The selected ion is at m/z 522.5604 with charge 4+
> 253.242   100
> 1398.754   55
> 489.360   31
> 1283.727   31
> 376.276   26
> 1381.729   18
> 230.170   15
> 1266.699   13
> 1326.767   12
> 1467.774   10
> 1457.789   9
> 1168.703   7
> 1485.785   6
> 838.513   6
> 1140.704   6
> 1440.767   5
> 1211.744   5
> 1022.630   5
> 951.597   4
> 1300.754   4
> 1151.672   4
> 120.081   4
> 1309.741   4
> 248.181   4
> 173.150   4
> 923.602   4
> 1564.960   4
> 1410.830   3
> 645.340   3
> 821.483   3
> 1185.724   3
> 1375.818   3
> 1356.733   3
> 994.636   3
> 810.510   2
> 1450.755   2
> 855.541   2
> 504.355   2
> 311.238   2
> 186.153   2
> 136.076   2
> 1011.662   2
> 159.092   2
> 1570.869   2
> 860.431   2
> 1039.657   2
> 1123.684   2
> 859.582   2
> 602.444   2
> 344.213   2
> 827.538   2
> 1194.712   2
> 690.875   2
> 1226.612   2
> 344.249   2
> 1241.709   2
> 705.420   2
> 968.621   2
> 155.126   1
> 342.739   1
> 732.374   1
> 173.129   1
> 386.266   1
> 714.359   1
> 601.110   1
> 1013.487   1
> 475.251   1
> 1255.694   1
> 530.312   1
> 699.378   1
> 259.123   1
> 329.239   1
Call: [TMT6plex]-RIARELAEDDSILK[TMT6plex]
Confidence in the match: 99%
Modified residues: a TMT 6/10/11-plex tag on the N-terminus and a TMT 6/10/11-plex tag on K14
Monoisotopic mass: 2086.2152 Da
Precursor mass error: -1.3 ppm
Matched intensity: 54%
Cleavages seen: 9 of 13
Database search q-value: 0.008
Taxon: Homo sapiens
Residues the ladder does not order: R1-E5
Ion assignments: 376.28: y1 +K[TMT6plex], 489.36: y2 +L, 602.44: y3 +I, 855.54: b5, 968.62: b6 +L, 1039.66: b7 +A, 1168.70: b8 +E, 1283.73: b9 +D, 1398.75: b10 +D, 1485.79: b11 +S, 1570.87: y12-H2O, 838.51: b5-NH3, 951.60: b6-NH3, 1022.63: b7-NH3, 1151.67: b8-NH3, 1266.70: b9-NH3, 1381.73: b10-NH3, 690.88: b10-H2O++, 1467.77: b11-H2O, 827.54: a5, 1011.66: a7, 1140.70: a8, 1457.79: a11, 230.17: tag ion

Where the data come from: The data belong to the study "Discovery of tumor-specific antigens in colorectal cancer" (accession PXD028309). Organism of origin: Homo sapiens. Conditions of this sample: material: colon tissue (tumor and matched normal adjacent tissue); clinical group: colorectal cancer patient; extract: MHC class I immunoprecipitation (W6/32); tmt channels: normal adjacent tissue (126) and tumor (127N). Cleavage enzyme: trypsin. The data come from Orbitrap Exploris 480.